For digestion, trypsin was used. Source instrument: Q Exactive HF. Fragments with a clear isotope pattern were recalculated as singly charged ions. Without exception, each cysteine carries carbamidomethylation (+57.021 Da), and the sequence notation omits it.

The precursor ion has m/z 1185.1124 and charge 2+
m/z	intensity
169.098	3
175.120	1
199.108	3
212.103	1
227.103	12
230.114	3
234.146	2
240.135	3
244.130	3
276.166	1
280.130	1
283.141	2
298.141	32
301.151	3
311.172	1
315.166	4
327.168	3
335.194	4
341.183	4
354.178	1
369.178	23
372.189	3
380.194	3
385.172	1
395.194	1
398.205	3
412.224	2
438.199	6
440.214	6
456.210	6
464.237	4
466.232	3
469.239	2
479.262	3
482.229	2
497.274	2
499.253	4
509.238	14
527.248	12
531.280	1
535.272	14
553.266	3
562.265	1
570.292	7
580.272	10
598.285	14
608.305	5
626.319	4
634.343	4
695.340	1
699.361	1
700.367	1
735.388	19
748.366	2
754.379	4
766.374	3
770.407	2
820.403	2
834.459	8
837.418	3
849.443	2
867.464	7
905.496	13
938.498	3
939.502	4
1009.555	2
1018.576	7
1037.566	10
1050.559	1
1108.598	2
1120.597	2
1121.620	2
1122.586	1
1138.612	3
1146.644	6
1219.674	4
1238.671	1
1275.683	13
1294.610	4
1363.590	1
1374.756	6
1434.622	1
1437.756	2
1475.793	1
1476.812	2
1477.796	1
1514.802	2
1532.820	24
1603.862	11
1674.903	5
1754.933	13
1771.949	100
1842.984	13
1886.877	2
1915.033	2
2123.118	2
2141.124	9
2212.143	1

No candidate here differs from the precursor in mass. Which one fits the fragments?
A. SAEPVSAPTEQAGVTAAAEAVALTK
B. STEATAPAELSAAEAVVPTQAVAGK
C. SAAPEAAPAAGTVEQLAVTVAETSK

Which one? C, SAAPEAAPAAGTVEQLAVTVAETSK.

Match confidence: 99%
Annotated peaks: 169.098 int(AP), 199.108 int(PE-CO), 212.103 b3-H2O, 227.103 int(PE), 230.114 b3, 234.146 y2, 240.135 int(AAP), 280.130 int(APE-H2O), 298.141 int(APE), 301.151 int(AAGT), 311.172 int(AAPA), 327.168 b4, 335.194 y3, 369.178 int(AAPE), 398.205 int(PAAGT), 438.199 b5-H2O, 456.210 b5, 464.237 y4, 466.232 int(PEAAP), 497.274 int(PAAGTV), 499.253 a6, 509.238 b6-H2O, 527.248 b6, 535.272 y5, 570.292 a7, 580.272 b7-H2O, 598.285 b7, 634.343 y6, 695.340 b8, 735.388 y7, 748.366 b9-H2O, 766.374 b9, 834.459 y8, 837.418 b10, 905.496 y9, 1018.576 y10, 1146.644 y11, 1275.683 y12, 1374.756 y13, 1475.793 y14, 1514.802 y15-H2O, 1532.820 y15, 1603.862 y16, 1674.903 y17, 1754.933 y18-NH3, 1771.949 y18, 1842.984 y19